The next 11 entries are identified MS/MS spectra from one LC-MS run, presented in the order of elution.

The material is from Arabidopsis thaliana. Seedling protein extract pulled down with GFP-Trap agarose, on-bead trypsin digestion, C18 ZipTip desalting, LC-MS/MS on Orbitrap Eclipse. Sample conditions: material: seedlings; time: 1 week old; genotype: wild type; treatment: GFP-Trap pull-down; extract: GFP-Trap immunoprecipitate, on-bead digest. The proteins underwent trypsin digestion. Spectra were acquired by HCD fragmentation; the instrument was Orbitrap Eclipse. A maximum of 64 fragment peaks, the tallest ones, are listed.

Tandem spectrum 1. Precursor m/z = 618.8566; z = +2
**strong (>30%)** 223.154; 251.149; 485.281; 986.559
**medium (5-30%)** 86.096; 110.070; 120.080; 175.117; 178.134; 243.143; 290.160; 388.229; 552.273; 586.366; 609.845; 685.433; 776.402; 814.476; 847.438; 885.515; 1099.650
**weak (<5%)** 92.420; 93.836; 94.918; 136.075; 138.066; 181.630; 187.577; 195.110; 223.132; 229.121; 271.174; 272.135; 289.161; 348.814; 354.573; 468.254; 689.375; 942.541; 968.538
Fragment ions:
86.096,imm L/I
110.070,imm H
175.117,y1
223.154,a2
251.149,b2
271.174,y2-NH3
552.273,b5
586.366,y6
609.845,precursor-H2O^2
685.433,y7
814.476,y8
885.515,y9
968.538,y10-H2O
986.559,y10
1099.650,y11
ID: HITAEVGAAVLR
How sure: 99%
Alternatives: -
Mods: none | Molecular formula: C54H93N17O16 | Precursor error: +0.0 ppm

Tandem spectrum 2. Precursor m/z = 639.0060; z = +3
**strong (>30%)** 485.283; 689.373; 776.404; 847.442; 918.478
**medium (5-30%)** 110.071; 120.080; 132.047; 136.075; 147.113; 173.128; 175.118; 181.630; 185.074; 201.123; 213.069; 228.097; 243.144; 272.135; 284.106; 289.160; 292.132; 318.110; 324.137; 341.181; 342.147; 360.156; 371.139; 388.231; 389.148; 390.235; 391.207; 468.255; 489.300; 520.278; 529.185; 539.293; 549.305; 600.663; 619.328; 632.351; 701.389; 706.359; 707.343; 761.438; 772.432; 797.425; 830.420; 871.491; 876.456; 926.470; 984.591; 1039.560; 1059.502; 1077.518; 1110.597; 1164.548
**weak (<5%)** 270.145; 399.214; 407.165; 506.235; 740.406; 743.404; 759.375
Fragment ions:
110.071,imm H
147.113,y1
390.235,y4
399.214,y8^2
407.165,b4
489.300,y5
506.235,b5
520.278,y10^2
549.305,y16^3
600.663,y18^3
619.328,b6
706.359,b7
740.406,y7
797.425,y8
876.456,b9
926.470,y9
1039.560,y10
1110.597,y11
ID: DPGHVLSVAIEGNHVGSVK
How sure: 90%
Alternatives: -
Mods: none | Molecular formula: C83H135N25O27 | Precursor error: +0.1 ppm | Source protein: Fatty-acid-binding protein 1 (FAP1, Q9M1X2)

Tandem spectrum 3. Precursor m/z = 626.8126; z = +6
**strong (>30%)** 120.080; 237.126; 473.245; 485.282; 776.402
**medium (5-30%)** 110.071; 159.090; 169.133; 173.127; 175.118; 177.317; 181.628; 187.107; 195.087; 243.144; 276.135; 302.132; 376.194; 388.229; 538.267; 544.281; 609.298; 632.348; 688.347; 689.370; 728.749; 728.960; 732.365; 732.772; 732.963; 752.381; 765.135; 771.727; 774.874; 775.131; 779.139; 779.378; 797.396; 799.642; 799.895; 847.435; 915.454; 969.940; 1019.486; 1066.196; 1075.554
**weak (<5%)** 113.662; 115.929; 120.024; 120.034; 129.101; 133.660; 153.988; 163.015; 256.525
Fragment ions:
110.071,imm H
120.080,imm F
159.090,imm W
175.118,y1
187.107,b2
237.126,y4^2
302.132,b3
376.194,y3
473.245,y4
538.267,b5
544.281,y5
752.381,b7
915.454,b8
ID: VSDVHTLYWEQSGKPDGHPVVFLHGGPGGGTAPSNR
How sure: 90%
Alternatives: -
Mods: none | Molecular formula: C167H247N49O51 | Precursor error: +2.1 ppm

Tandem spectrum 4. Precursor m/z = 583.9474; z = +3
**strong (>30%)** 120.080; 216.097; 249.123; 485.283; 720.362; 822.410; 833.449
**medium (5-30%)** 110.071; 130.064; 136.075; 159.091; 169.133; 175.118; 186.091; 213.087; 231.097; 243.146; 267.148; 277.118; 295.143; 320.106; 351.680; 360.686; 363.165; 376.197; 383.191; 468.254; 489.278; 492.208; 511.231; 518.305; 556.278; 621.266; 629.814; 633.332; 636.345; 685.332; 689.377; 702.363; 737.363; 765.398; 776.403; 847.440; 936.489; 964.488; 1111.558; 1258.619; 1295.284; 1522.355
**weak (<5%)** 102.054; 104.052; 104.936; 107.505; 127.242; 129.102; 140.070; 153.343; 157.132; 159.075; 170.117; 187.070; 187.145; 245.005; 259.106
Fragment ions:
102.054,imm E
104.052,imm M
120.080,imm F
175.118,y1
216.097,int. SQ
243.146,int. NK
249.123,a2
259.106,b2-H2O
267.148,int. FF-CO
277.118,b2
295.143,int. FF
351.680,y6-H2O^2
360.686,y6^2
363.165,int. SQF
492.208,b4
518.305,y4
556.278,y9^2
621.266,b5-H2O
629.814,y10^2
633.332,y5
685.332,y11-NH3^2
720.362,y6
737.363,y12^2
833.449,y7
964.488,y8
1111.558,y9
1258.619,y10
ID: FESQFFMISDTNKR
How sure: 99%
Alternatives: -
Mods: none | Molecular formula: C78H116N20O24S | Precursor error: +0.7 ppm

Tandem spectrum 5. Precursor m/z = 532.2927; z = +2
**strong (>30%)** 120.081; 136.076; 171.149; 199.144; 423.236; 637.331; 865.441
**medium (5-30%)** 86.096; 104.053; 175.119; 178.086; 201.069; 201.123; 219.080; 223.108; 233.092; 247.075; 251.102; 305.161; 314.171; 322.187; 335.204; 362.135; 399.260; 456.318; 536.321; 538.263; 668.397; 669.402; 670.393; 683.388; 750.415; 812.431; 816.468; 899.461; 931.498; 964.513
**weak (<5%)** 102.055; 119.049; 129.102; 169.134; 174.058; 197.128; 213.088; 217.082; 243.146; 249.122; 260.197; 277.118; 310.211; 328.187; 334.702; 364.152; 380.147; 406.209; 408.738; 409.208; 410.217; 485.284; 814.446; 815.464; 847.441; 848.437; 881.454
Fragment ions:
86.096,imm L/I
120.081,imm F
171.149,a2
175.119,y1
199.144,b2
217.082,int. DT
249.122,int. TF
305.161,y2-NH3
314.171,b3
322.187,y2
328.187,int. VDI
364.152,int. DTF
406.209,y3-NH3
423.236,y3
538.263,y4
637.331,y5
750.415,y6
865.441,y7
964.513,y8
ID: VVDIVDTFR
How sure: 99%
Alternatives: -
Mods: none | Molecular formula: C48H78N12O15 | Precursor error: -0.1 ppm
Looks chimeric with: YSEFLTFR, charge 2, m/z 531.77; its peaks: b2 251.102, b3 380.147, y4 536.321, y5 683.388, y6 812.431, y7 899.461

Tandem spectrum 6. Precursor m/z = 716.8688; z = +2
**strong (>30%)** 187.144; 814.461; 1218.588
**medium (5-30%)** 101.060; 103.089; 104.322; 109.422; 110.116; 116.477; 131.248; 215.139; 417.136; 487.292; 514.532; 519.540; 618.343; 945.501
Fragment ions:
187.144,a2
215.139,b2
487.292,y4
618.343,y5
814.461,y7
945.501,y8
1218.588,y11
ID: TLGTDMPVMAQIR
How sure: 90%
Alternatives: -
Mods: none | Molecular formula: C60H105N17O19S2 | Precursor error: +1.1 ppm

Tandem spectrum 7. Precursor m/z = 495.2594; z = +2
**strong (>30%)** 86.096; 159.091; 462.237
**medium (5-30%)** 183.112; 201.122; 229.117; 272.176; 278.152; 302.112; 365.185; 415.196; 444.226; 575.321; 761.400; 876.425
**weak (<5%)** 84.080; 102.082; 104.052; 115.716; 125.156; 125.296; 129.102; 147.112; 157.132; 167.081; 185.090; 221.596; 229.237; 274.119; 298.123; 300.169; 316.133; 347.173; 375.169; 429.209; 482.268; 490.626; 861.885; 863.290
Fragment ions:
84.080,imm K-NH3
86.096,imm L/I
104.052,imm M
129.102,y1-H2O
147.112,y1
159.091,imm W
167.081,int. PS-H2O
185.090,int. PS
201.122,a2
229.117,b2
272.176,int. WI-CO
274.119,int. DW-CO
278.152,y2
298.123,int. PSM-H2O
300.169,int. WI
302.112,int. DW
316.133,int. PSM
347.173,y3-H2O
365.185,y3
415.196,b3
444.226,y4-H2O
462.237,y4
575.321,y5
761.400,y6
876.425,y7
ID: IDWIPSMK
How sure: 99%
Alternatives: -
Mods: none | Molecular formula: C46H72N10O12S | Precursor error: -1.0 ppm

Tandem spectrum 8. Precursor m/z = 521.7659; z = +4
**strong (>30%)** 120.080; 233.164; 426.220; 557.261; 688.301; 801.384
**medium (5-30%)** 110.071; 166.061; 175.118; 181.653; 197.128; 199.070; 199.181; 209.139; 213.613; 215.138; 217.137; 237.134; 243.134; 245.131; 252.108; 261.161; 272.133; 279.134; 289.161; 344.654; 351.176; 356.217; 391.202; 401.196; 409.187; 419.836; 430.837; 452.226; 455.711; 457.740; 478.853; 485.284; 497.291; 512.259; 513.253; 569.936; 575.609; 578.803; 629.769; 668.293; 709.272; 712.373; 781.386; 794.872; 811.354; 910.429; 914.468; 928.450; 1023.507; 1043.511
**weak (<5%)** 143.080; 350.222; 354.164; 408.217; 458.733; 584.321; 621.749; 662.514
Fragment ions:
110.071,imm H
120.080,imm F
175.118,y1
209.139,int. VH-CO
213.613,y3^2
215.138,int. EL-CO
217.137,int. LM-CO
233.164,a2
237.134,int. VH
243.134,int. EL
245.131,int. LM
252.108,int. HN
261.161,b2
272.133,y2-NH3
279.134,y4^2
289.161,y2
344.654,y5^2
351.176,int. VHN
356.217,int. LEL
391.202,b7-H2O^2
401.196,y6^2
426.220,y3
452.226,int. VHNT
457.740,y7^2
497.291,b4
513.253,y8-H2O^2
557.261,y4
575.609,y14^3
578.803,y9^2
688.301,y5
712.373,b6
801.384,y6
914.468,y7
928.450,b8
1043.511,y8
ID: FIVHNTSELELLMMHNR
How sure: 99%
Alternatives: -
Mods: none | Molecular formula: C91H146N26O26S2 | Precursor error: +0.1 ppm | Source protein: Large ribosomal subunit protein eL32y (RPL32B, Q9FHG2)

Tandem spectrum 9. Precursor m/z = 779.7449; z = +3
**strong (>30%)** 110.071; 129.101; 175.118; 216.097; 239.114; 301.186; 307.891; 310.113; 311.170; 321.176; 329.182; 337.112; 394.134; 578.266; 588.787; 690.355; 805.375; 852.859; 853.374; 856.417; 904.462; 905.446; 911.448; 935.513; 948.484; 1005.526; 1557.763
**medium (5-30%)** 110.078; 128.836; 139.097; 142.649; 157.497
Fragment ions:
110.071,imm H
129.101,y1-H2O
216.097,b3
301.186,a4
310.113,int. HGD
311.170,b4-H2O
321.176,y3
329.182,b4
588.787,y10^2
856.417,y15^2
904.462,y16-NH3^2
911.448,y8
948.484,y17^2
1557.763,y14-NH3
ID: AGSLIAIHGDLIHQSFENLSSK
How sure: 90%
Alternatives: -
Mods: none | Molecular formula: C103H165N29O33 | Precursor error: +0.2 ppm

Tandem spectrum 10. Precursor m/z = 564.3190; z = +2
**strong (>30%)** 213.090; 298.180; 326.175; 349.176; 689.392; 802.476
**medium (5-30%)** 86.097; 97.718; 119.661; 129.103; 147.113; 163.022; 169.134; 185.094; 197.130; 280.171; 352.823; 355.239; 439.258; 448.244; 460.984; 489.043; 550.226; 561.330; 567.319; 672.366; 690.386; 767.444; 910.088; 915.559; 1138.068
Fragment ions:
86.097,imm L/I
129.103,y1-H2O
147.113,y1
185.094,a2
213.090,b2
298.180,a3
326.175,b3
439.258,b4
672.366,y6-NH3
689.392,y6
802.476,y7
915.559,y8
ID: DPLLIEDGKK
How sure: 90%
Alternatives: -
Mods: none | Molecular formula: C50H86N12O17 | Precursor error: +0.1 ppm | Source protein: (thale cress) hypothetical protein (AN1_LOCUS7278, A0A654F247)

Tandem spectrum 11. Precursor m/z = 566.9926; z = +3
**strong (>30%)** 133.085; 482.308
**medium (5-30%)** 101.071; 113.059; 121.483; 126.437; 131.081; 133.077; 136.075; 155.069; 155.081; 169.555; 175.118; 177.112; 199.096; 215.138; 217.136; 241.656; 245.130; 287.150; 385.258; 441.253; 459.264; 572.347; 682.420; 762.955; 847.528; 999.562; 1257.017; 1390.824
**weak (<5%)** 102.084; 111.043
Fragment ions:
101.071,imm Q
136.075,imm Y
155.081,int. PG
175.118,y1
215.138,int. IT
217.136,a2
241.656,y4^2
245.130,b2
385.258,y3
441.253,b4-H2O
459.264,b4
482.308,y4
572.347,b5
682.420,y6
999.562,y9
ID: MIITLQPGYSIPPLR
How sure: 99%
Alternatives: -
Mods: none | Molecular formula: C79H131N19O20S | Precursor error: +1.2 ppm